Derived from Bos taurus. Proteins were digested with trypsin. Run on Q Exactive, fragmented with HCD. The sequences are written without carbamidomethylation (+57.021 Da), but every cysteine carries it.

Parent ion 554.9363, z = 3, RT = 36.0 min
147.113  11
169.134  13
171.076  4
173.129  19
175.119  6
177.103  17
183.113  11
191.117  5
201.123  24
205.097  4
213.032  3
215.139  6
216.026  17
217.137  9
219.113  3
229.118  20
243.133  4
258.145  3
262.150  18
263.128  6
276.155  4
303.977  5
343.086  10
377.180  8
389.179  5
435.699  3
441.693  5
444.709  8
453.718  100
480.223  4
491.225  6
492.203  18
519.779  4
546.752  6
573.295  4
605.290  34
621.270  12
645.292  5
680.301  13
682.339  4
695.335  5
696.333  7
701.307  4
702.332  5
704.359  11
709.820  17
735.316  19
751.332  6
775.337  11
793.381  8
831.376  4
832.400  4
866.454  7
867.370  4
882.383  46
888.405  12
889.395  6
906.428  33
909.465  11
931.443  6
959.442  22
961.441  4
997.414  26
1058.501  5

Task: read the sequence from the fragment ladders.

With a charge of 3+, the precursor at m/z 554.9363 amounts to 1661.787 Da as a neutral molecule.

Take water plus a proton (19.018) as the start and read the y series from the C-terminus:
y1 175.119: +156.101 = R
y2 262.150: +87.031 = S
y3 377.180: +115.030 = D
y4 492.203: +115.023 = D
y5 605.290: +113.087 = L/I
y6 704.359: +99.069 = V
y? 832.400: +128.041 = tentatively Q, or A + G, order unknown
y? 961.441: +129.041 = E
From the last y ion to the intact peptide (MH+): 701.35 = an unresolved gap

b ions read from the N-terminal end; the starting point is a proton (1.007):
b2 215.139: +214.132 = tentatively L/I + T, order unknown
b? 573.295: +358.156 = an unresolved gap
b? 702.332: +129.037 = E
b? 831.376: +129.044 = E
b? 888.405: +57.029 = G
b? 959.442: +71.037 = A
b? 1058.501: +99.059 = V

That gives [gap 214.132][gap 358.156]EEGAVLDDSR; these steps do not settle the rest. Each L may be isoleucine.

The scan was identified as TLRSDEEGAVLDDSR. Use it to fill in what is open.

214.132 = TL (calculated 214.132)
358.156 = RSD (calculated 358.160)
Peptide mass: 1661.786 Da (calculated).

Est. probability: 99%
Ions assigned: {"605.290": "y5", "959.442": "b9", "262.150": "y2", "492.203": "y4", "888.405": "b8", "704.359": "y6", "377.180": "y3", "444.709": "b8++", "175.119": "y1", "215.139": "b2", "931.443": "a9", "1058.501": "b10", "702.332": "b6", "832.400": "y8", "573.295": "b5", "831.376": "b7", "480.223": "b9++", "961.441": "y9", "435.699": "b8-H2O++"}
Likely co-fragmented peptide: LDFNTDEEK, 2+, precursor 555.75. Ions: y1 147.113, b2 229.118, y2 276.155, y5 621.270, y6 735.316, y7 882.383, y8 997.414